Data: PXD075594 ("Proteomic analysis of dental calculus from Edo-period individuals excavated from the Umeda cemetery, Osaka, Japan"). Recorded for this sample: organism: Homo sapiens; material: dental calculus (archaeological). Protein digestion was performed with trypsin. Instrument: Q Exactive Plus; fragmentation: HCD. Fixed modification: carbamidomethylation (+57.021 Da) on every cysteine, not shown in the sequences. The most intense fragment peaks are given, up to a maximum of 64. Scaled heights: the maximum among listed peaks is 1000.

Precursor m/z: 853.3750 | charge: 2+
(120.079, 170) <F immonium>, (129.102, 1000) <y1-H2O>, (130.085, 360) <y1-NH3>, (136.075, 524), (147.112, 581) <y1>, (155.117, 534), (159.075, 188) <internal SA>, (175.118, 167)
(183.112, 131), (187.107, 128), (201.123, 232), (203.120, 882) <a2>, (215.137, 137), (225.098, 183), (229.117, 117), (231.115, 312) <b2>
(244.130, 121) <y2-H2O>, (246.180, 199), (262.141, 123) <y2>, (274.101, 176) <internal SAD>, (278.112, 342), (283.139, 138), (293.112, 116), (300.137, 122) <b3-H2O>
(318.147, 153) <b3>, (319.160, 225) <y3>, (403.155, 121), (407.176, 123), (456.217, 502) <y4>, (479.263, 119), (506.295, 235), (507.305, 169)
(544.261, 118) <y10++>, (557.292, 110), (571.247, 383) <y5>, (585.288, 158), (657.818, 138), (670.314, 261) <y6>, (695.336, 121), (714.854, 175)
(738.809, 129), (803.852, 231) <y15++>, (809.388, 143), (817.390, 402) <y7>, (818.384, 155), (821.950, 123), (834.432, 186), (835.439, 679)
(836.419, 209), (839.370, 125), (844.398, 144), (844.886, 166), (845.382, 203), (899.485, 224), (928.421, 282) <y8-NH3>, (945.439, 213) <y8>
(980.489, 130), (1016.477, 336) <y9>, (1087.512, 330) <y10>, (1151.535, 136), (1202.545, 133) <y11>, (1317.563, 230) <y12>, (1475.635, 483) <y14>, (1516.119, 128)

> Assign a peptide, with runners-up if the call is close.
VMSADDAAQFVN(deam)HGDK (confidence 99%)

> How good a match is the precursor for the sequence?
The mass error is -3.5 ppm, as the calculated m/z is 853.3780.